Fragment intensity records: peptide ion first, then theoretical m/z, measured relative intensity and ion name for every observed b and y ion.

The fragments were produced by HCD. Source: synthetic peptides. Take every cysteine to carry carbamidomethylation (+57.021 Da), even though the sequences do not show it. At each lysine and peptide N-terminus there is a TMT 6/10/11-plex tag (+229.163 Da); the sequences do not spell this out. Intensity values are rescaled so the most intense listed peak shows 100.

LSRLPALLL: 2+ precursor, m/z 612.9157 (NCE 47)
(434.284 100) <b6(2+)>
(343.254 66) <b1>
(398.766 45) <b5(2+)>
(245.186 42) <y2>
(430.286 39) <b2>
(490.826 37) <b7(2+)>
(586.387 29) <b3>
(867.561 26) <b6>
(132.102 21) <y1>
(795.545 18) <y7>
(796.524 18) <b5>
(350.239 16) <b4(2+)>
(526.360 16) <y5>
(639.444 13) <y6>
(398.276 11) <y7(2+)>
(882.577 11) <y8>
(980.645 11) <b7>
(547.368 5) <b8(2+)>
(699.471 3) <b4>

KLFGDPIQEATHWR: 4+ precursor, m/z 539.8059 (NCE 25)
(510.318 100) <b5(2+)>
(615.387 76) <b7(2+)>
(558.845 72) <b6(2+)>
(799.385 33) <y6>
(927.443 33) <y7>
(599.305 21) <y4>
(670.342 20) <y5>
(679.416 19) <b8(2+)>
(464.225 13) <y7(2+)>
(569.294 13) <y9(2+)>
(743.937 11) <b9(2+)>
(498.257 10) <y3>
(361.198 8) <y2>
(779.456 6) <b10(2+)>
(300.156 5) <y4(2+)>
(335.675 5) <y5(2+)>
(175.119 4) <y1>
(400.196 4) <y6(2+)>
(249.632 3) <y3(2+)>
(424.294 3) <b3(2+)>
(829.980 3) <b11(2+)>
(452.805 2) <b4(2+)>
(294.218 1) <b1(2+)>
(350.760 1) <b2(2+)>
(661.368 1) <b13(3+)>
(1019.629 1) <b5>

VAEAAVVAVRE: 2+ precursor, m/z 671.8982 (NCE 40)
(672.404 100) <y6>
(671.393 46) <b5>
(770.461 36) <b6>
(329.239 26) <b1>
(600.355 18) <b4>
(1014.558 16) <y10>
(529.318 13) <b3>
(814.478 13) <y8>
(400.276 12) <b2>
(869.529 11) <b7>
(940.567 7) <b8>
(304.162 6) <y2>
(573.336 6) <y5>
(474.267 5) <y4>
(598.372 5) <b10(2+)>
(743.441 5) <y7>
(943.521 5) <y9>
(148.060 3) <y1>
(1039.635 3) <b9>
(403.230 1) <y3>

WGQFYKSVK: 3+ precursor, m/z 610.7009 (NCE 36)
(707.927 100) <y8(2+)>
(376.276 58) <y1>
(562.376 45) <y3>
(416.250 35) <b1>
(615.387 27) <y6(2+)>
(601.330 25) <b3>
(541.852 24) <y5(2+)>
(678.379 22) <b7(2+)>
(634.863 21) <b6(2+)>
(727.913 18) <b8(2+)>
(475.344 14) <y2>
(679.416 14) <y7(2+)>
(460.321 12) <y4(2+)>
(911.461 12) <b5>
(919.634 10) <y4>
(1268.719 4) <b6>

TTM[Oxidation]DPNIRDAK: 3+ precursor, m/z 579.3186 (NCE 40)
(521.814 100) <y7(2+)>
(447.313 9) <y2>
(562.340 8) <y3>
(694.328 6) <b4>
(331.218 4) <b1>
(376.276 4) <y1>
(432.266 3) <b2>
(579.301 3) <b3>
(416.266 2) <y5(2+)>

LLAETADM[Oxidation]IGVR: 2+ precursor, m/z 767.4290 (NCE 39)
(343.254 100) <b1>
(456.338 54) <b2>
(175.119 52) <y1>
(943.530 38) <b7>
(656.418 26) <b4>
(757.466 14) <b5>
(444.293 12) <y4>
(331.209 10) <y3>
(591.328 7) <y5>
(828.503 6) <b6>
(274.187 4) <y2>

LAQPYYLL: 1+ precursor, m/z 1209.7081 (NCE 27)
(542.350 100) <b3>
(414.291 22) <b2>
(802.466 14) <b5>
(965.529 14) <b6>
(343.254 13) <b1>
(668.365 7) <y5>
(1078.613 7) <b7>
(639.403 3) <b4>
(796.424 1) <y6>

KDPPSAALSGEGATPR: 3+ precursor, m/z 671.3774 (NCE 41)
(351.731 100) <b2(2+)>
(1310.670 12) <y14>
(702.455 9) <b2>
(501.278 7) <y5>
(563.337 7) <b7(2+)>
(527.818 6) <b6(2+)>
(774.374 6) <y8>
(492.300 5) <b5(2+)>
(272.172 4) <y2>
(294.218 4) <b1(2+)>
(400.258 4) <b3(2+)>
(687.342 3) <y7>
(175.119 2) <y1>
(587.428 2) <b1>
(619.879 2) <b8(2+)>
(887.458 2) <y9>
(958.495 2) <y10>
(1116.564 2) <y12>
(1213.617 2) <y13>
(448.784 1) <b4(2+)>
(1029.532 1) <y11>

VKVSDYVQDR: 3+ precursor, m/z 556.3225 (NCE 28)
(494.316 100) <b5(2+)>
(746.924 74) <b9(2+)>
(175.119 69) <y1>
(680.336 39) <y5>
(575.847 28) <b6(2+)>
(625.381 24) <b7(2+)>
(669.864 14) <y9(2+)>
(393.286 13) <b3(2+)>
(343.752 12) <b2(2+)>
(436.802 10) <b4(2+)>
(689.411 8) <b8(2+)>
(517.273 4) <y4>
(882.395 4) <y7>
(329.239 3) <b1>
(418.204 3) <y3>

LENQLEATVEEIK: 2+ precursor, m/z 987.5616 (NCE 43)
(376.276 100) <y1>
(714.398 93) <b4>
(343.254 86) <b1>
(472.297 82) <b2>
(956.525 56) <b6>
(586.340 51) <b3>
(489.360 49) <y2>
(827.482 44) <b5>
(618.402 31) <y3>
(1027.562 25) <b7>
(747.445 24) <y4>
(947.561 15) <y6>
(1018.598 15) <y7>
(1128.610 14) <b8>
(846.513 13) <y5>
(1147.641 8) <y8>
(1356.721 8) <b10>
(1227.678 5) <b9>
(1485.763 5) <b11>
(1260.725 4) <y9>

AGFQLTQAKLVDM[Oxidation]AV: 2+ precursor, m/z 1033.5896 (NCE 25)
(866.014 100) <b12(2+)>
(808.500 40) <b11(2+)>
(975.050 31) <b14(2+)>
(975.546 28) <b7>
(758.966 18) <b10(2+)>
(939.532 16) <b13(2+)>
(702.424 10) <b9(2+)>
(746.440 9) <b5>
(633.356 6) <b4>
(1020.596 6) <y7>
(301.207 5) <b1>
(505.297 5) <b3>
(847.488 5) <b6>
(1046.583 5) <b8>
(1091.633 5) <y8>
(1320.740 5) <y10>
(1219.692 3) <y9>
(1403.841 3) <b9>
(1433.823 3) <y11>
(336.159 2) <y3>
(451.186 2) <y4>
(663.338 2) <y6>
(358.229 1) <b2>
(883.490 1) <y14(2+)>
(1615.994 1) <b11>

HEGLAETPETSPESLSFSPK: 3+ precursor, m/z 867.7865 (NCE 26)
(473.328 100) <y2>
(794.461 85) <y5>
(560.361 75) <y3>
(868.451 71) <y14(2+)>
(707.429 52) <y4>
(610.840 44) <y9(2+)>
(967.505 41) <b7>
(1220.672 27) <y9>
(847.907 24) <b14(2+)>
(597.304 21) <b9(2+)>
(804.391 21) <b13(2+)>
(817.927 19) <y13(2+)>
(866.457 19) <b6>
(691.344 18) <b11(2+)>
(647.827 17) <b10(2+)>
(947.965 15) <b16(2+)>
(907.545 14) <y6>
(1381.680 14) <b11>
(376.276 13) <y1>
(484.256 13) <b7(2+)>
(994.577 12) <y7>
(904.449 10) <b15(2+)>
(1193.600 9) <b9>
(433.732 8) <b6(2+)>
(737.414 8) <b5>
(654.356 7) <y10(2+)>
(666.377 6) <b4>
(1065.016 6) <b18(2+)>
(1294.648 5) <b10>
(1307.704 4) <y10>
(367.229 3) <b1>
(1123.620 3) <y8>
(369.211 2) <b5(2+)>
(532.782 2) <b8(2+)>
(553.293 2) <b3>
(1021.499 2) <b17(2+)>
(1408.752 2) <y11>
(237.168 1) <y2(2+)>
(280.684 1) <y3(2+)>
(333.692 1) <b4(2+)>
(704.880 1) <y11(2+)>
(739.870 1) <b12(2+)>

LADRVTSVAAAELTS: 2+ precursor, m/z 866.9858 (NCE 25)
(763.941 100) <b13(2+)>
(814.464 91) <b14(2+)>
(707.399 73) <b12(2+)>
(642.877 18) <b11(2+)>
(529.318 9) <b3>